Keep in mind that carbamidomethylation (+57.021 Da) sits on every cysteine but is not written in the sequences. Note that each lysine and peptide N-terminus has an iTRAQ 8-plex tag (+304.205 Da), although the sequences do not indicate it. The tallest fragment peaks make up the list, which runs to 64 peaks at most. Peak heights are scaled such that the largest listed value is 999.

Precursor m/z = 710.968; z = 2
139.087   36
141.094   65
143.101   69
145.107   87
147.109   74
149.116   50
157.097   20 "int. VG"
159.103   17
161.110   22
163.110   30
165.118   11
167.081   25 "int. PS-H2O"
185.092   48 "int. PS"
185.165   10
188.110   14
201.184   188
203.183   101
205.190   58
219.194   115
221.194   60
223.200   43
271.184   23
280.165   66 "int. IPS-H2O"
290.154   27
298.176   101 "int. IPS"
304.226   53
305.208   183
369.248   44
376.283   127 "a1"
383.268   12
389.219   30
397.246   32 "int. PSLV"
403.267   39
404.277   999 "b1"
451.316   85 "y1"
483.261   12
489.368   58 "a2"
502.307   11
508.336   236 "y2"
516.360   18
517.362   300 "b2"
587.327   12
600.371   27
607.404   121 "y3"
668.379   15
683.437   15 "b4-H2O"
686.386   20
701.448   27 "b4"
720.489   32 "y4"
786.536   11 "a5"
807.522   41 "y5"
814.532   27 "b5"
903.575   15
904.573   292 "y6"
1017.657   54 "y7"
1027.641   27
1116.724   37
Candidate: VIPSLVGK
Posterior probability: 99%
Formula: C52[13C]14H117N15[15N]2O16
Monoisotopic mass: 1419.9275 Da
Bonds covered: 7 of 7
Taxon: Phaeodactylum tricornutum
Order taken from the database: none

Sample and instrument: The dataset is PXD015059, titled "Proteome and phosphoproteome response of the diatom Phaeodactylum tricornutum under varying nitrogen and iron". Sample source (organism): Phaeodactylum tricornutum. The sample: material: cells. Digestion: trypsin. The spectra were recorded on LTQ Orbitrap Velos.